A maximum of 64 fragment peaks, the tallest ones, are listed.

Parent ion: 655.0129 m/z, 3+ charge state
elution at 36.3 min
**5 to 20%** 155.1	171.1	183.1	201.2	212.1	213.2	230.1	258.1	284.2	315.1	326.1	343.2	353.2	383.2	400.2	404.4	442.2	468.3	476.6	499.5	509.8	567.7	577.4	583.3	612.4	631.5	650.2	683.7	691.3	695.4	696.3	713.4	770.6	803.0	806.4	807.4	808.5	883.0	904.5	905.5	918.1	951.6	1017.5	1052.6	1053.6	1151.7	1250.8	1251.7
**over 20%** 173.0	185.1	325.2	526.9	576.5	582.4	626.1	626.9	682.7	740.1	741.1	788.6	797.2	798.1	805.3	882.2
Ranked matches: {"EAGLNDIVVTNGRYGLGSK": 0.99}
Mods: none
Chemical formula: C84H139N25O29
Calculated monoisotopic mass: 1962.0171 Da
Mass error: -0.1 ppm
Bond coverage: 10 of 18
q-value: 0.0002
Protein match: Pyruvate:ferredoxin oxidoreductase (Ccel_0016, B8I3S7)
Protein positions: 350-368
Matched peaks: a_2 at 173.0, b_2-H2O at 183.1, b_2 at 201.2, a_3 at 230.1, b_3 at 258.1, a_4 at 343.2, b_4-H2O at 353.2, y_4 at 404.4, b_5-NH3 at 468.3, y_9(2+) at 476.6, y_10(2+) at 526.9, y_11(2+) at 576.5, y_12(2+) at 626.1, y_13(2+) at 682.7, b_7-H2O at 695.4, b_7 at 713.4, y_14(2+) at 740.1, y_15(2+) at 797.2, y_17(2+) at 882.2, y_9 at 951.6, y_10 at 1052.6, y_10+i at 1053.6, y_11 at 1151.7, y_12 at 1250.8, y_12+i at 1251.7

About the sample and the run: Experimental condition: organism: Ruminiclostridium cellulolyticum + Desulfovibrio vulgaris + Methanospirillum hungatei + Methanosaeta concilii; strain: H10 + Hildenborough + JF-1 + GP6; material: cells (quad-culture cell pellet); medium: modified VM medium with 10 g/L cellulose. Digestion of the proteins employed trypsin. Spectra were acquired by HCD fragmentation; the instrument was LTQ Orbitrap Elite. The fragment scans are low resolution (about ±0.5 m/z).